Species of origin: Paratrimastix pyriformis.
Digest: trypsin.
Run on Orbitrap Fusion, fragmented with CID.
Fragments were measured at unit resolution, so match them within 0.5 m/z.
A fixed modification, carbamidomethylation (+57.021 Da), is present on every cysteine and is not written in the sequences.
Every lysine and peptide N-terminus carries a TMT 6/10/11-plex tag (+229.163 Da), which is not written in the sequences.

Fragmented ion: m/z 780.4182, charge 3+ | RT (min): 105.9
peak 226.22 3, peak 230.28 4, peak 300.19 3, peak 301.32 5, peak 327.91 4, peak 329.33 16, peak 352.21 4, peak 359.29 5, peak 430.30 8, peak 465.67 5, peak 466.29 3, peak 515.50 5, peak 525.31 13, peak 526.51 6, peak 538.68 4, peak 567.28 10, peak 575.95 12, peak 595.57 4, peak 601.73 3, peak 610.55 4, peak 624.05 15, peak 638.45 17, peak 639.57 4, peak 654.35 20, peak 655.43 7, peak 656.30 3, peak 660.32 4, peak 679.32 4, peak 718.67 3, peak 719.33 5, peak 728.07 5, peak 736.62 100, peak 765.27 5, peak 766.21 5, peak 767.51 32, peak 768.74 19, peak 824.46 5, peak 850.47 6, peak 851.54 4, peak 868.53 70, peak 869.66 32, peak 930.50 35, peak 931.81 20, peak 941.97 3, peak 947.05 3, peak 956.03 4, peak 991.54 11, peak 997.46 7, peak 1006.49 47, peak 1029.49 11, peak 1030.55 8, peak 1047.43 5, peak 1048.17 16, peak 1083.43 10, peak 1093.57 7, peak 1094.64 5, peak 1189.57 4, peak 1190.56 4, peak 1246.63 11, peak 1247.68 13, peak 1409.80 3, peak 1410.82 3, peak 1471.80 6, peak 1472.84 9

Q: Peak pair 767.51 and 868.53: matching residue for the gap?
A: gap=101.02; residue=threonine (T); residue mass=101.05

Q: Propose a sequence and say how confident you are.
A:
#1 VPVLETPQGCVFESHAIAR (prob. 0.99)

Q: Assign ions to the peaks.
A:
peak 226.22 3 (n/a), peak 230.28 4 (n/a), peak 300.19 3 (n/a), peak 301.32 5 (a1+), peak 327.91 4 (n/a), peak 329.33 16 (b1+), peak 352.21 4 (n/a), peak 359.29 5 (y3+), peak 430.30 8 (y4+), peak 465.67 5 (n/a), peak 466.29 3 (n/a), peak 515.50 5 (y9++), peak 525.31 13 (b3+), peak 526.51 6 (b3+ isotope), peak 538.68 4 (n/a), peak 567.28 10 (y5+), peak 575.95 12 (b9++), peak 595.57 4 (y10++), peak 601.73 3 (n/a), peak 610.55 4 (n/a), peak 624.05 15 (y11++), peak 638.45 17 (b4+), peak 639.57 4 (b4+ isotope), peak 654.35 20 (y6+), peak 655.43 7 (y6+ isotope), peak 656.30 3 (n/a), peak 660.32 4 (n/a), peak 679.32 4 (n/a), peak 718.67 3 (n/a), peak 719.33 5 (n/a), peak 728.07 5 (n/a), peak 736.62 100 (y13++), peak 765.27 5 (n/a), peak 766.21 5 (n/a), peak 767.51 32 (b5+), peak 768.74 19 (n/a), peak 824.46 5 (n/a), peak 850.47 6 (b6-H2O+), peak 851.54 4 (n/a), peak 868.53 70 (b6+), peak 869.66 32 (b6+ isotope), peak 930.50 35 (y8+), peak 931.81 20 (n/a), peak 941.97 3 (n/a), peak 947.05 3 (n/a), peak 956.03 4 (n/a), peak 991.54 11 (n/a), peak 997.46 7 (n/a), peak 1006.49 47 (y18++), peak 1029.49 11 (y9+), peak 1030.55 8 (y9+ isotope), peak 1047.43 5 (n/a), peak 1048.17 16 (n/a), peak 1083.43 10 (b18++), peak 1093.57 7 (b8+), peak 1094.64 5 (b8+ isotope), peak 1189.57 4 (y10+), peak 1190.56 4 (y10+ isotope), peak 1246.63 11 (y11+), peak 1247.68 13 (n/a), peak 1409.80 3 (b11+), peak 1410.82 3 (b11+ isotope), peak 1471.80 6 (y13+), peak 1472.84 9 (n/a)

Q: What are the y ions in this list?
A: y3, y4, y5, y6, y8, y9, y10, y11, y13 and y18.

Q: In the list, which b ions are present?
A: b1, b3, b4, b5, b6, b8, b9, b11 and b18.